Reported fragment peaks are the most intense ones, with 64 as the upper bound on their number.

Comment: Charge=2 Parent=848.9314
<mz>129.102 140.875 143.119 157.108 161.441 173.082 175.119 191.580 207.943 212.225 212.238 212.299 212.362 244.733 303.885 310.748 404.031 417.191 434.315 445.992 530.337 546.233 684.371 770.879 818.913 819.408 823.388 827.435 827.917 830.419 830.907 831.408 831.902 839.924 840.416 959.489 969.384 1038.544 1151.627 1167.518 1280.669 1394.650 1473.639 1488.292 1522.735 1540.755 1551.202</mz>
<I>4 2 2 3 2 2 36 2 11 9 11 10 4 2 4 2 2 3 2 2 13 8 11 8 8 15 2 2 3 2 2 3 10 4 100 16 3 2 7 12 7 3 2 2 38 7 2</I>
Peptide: RMEELHNQEVQKR - confident
Molecular formula: C69H117N25O23S
Calculated mass: 1695.8475 Da
Error: +0.4 ppm
Explained intensity: 62%
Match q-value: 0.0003
Neutral mass: 1695.848 Da
Interpreted peaks: 157.108 y1-H2O, 175.119 y1, 417.191 b3, 530.337 y4, 546.233 b4, 770.879 y12++, 839.924 precursor-H2O++, 840.416 precursor-NH3++, 1038.544 y8, 1151.627 y9, 1167.518 b9, 1280.669 y10, 1394.650 b11, 1522.735 b12, 1540.755 y12

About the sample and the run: This sample is of Homo sapiens origin. Sample conditions: material: right atrium biopsy; clinical group: mitral valve regurgitation; fraction: 6. Proteolytic enzyme: trypsin. Which instrument and fragmentation? Q Exactive and HCD.